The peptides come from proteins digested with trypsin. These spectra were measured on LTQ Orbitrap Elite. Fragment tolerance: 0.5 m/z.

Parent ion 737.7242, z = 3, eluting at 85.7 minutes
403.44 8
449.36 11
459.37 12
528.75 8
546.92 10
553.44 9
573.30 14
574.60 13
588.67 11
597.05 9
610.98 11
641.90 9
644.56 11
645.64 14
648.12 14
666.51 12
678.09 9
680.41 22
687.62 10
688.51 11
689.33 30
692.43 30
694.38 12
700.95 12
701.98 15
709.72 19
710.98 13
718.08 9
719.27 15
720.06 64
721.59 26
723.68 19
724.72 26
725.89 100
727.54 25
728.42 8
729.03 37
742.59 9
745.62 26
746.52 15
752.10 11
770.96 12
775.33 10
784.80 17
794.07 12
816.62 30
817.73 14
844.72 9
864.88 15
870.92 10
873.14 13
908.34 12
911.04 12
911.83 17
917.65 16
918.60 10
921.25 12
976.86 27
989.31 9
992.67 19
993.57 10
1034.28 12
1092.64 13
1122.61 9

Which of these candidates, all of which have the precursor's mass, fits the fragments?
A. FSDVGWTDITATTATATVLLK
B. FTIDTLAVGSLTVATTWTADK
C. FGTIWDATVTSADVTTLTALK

Answer: A
A count of matched b and y ions gives 12 for A, 5 for B and 5 for C.

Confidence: 99%
Annotation: 573.30 [y5]; 644.56 [y6]; 745.62 [y7]; 816.62 [y8]; 917.65 [y9]; 989.31 [y19^2]; 449.36 [b4]; 692.43 [b6]; 908.34 [b8]; 1122.61 [b10]; 648.12 [b12^2]; 784.80 [b15^2]; 976.86 [b19^2]; 746.52 [y7 M+1]; 817.73 [y8 M+1]; 918.60 [y9 M+1]